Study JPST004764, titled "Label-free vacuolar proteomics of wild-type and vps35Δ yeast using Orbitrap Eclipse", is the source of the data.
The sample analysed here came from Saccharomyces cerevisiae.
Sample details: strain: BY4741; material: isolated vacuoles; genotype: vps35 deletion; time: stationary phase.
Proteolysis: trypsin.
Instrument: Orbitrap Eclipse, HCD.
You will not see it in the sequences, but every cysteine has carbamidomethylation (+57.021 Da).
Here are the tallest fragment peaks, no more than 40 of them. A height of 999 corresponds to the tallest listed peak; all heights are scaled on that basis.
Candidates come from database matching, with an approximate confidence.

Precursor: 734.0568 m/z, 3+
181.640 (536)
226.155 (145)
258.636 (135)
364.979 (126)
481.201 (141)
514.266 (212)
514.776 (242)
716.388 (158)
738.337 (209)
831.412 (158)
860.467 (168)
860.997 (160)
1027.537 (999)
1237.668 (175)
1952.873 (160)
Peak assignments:
226.155,internal PK
481.201,b4
514.266,y9^2
716.388,y6
738.337,b7
831.412,y7
860.467,y16^2
1027.537,y9
1237.668,y11
Potential peptides:
1. VDHEVSAPKPIPVDEPTLTR	90%
Mods: none | Elemental formula: C97H158N26O32 | Calculated monoisotopic mass: 2199.1535 Da | Precursor error: -2.3 ppm | Backbone bonds with an ion: 6 of 19 | From protein: Protein AST2 (AST2, P39945) | Position in protein: 18-37 | Specificity: one end was not made by the enzyme | Residues the ladder does not order: V1-E4, V5-A7, P8-K9, P10-I11, P12-V13, E15-R20